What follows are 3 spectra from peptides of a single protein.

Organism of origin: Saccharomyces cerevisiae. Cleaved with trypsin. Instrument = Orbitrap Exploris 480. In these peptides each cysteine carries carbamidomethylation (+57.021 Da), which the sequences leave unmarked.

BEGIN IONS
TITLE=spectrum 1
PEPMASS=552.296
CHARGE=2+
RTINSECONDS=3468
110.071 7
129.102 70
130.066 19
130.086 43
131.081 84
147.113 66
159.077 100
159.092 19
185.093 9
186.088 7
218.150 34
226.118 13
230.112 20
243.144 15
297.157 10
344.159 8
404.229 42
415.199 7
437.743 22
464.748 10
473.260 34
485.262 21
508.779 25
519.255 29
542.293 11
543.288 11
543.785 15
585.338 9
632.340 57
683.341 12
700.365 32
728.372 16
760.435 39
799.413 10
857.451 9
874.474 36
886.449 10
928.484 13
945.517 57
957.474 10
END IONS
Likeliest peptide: SAANKLDWAK (firm, 99%)
Interpreted peaks: 129.102 is y1-H2O, 130.086 is y1-NH3, 131.081 is a2, 147.113 is y1, 159.077 is b2, 159.092 is immonium W, 186.088 is internal AN, 218.150 is y2, 230.112 is b3, 243.144 is internal NK, 344.159 is b4, 404.229 is y3, 415.199 is internal LDW, 437.743 is y7++, 464.748 is y8-NH3++, 473.260 is y8++, 508.779 is y9++, 519.255 is y4, 543.288 is precursor-H2O++, 543.785 is precursor-NH3++, 585.338 is b6, 632.340 is y5, 683.341 is b7-NH3, 700.365 is b7, 760.435 is y6, 857.451 is y7-NH3, 874.474 is y7, 886.449 is b8, 928.484 is y8-NH3, 945.517 is y8, 957.474 is b9

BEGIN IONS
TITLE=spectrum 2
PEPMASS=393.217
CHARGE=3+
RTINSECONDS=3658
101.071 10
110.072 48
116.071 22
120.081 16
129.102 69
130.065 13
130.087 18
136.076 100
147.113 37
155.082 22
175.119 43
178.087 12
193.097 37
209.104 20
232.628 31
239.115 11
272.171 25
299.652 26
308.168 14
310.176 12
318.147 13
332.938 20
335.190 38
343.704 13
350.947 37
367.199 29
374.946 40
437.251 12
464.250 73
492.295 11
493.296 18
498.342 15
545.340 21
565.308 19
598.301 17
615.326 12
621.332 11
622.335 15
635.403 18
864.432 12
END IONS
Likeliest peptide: KGKWDVPGYK (firm, 99%)
Interpreted peaks: 129.102 is y1-H2O, 130.087 is y1-NH3, 136.076 is immonium Y, 147.113 is y1, 232.628 is y4++, 299.652 is b5-NH3++, 308.168 is b5++, 310.176 is y2, 318.147 is internal PGY, 367.199 is y3, 464.250 is y4, 598.301 is b5-NH3, 615.326 is b5, 864.432 is y7

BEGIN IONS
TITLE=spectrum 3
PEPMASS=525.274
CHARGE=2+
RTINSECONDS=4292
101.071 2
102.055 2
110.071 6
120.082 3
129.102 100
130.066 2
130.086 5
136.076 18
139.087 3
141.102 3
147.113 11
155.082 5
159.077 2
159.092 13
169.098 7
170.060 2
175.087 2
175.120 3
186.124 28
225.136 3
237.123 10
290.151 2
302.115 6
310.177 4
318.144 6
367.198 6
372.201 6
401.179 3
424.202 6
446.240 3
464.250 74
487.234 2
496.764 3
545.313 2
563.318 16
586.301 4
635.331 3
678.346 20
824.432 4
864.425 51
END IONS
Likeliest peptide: GKWDVPGYK (firm, 99%)
Interpreted peaks: 129.102 is y1-H2O, 130.086 is y1-NH3, 136.076 is immonium Y, 147.113 is y1, 155.082 is internal PG, 159.092 is immonium W, 169.098 is b2-NH3, 186.124 is b2, 302.115 is internal WD, 310.177 is y2, 318.144 is internal PGY, 367.198 is y3, 372.201 is b3, 401.179 is internal WDV, 424.202 is y7-NH3++, 446.240 is y4-H2O, 464.250 is y4, 487.234 is b4, 496.764 is y8++, 563.318 is y5, 586.301 is b5, 678.346 is y6, 864.425 is y7

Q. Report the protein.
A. ATP synthase subunit d, mitochondrial (ATP7, P30902).

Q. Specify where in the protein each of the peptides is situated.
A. SAANKLDWAK (6-15), KGKWDVPGYK (156-165), GKWDVPGYK (157-165).

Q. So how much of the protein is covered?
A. The peptides cover 20 of the 174 residues, i.e. 11%.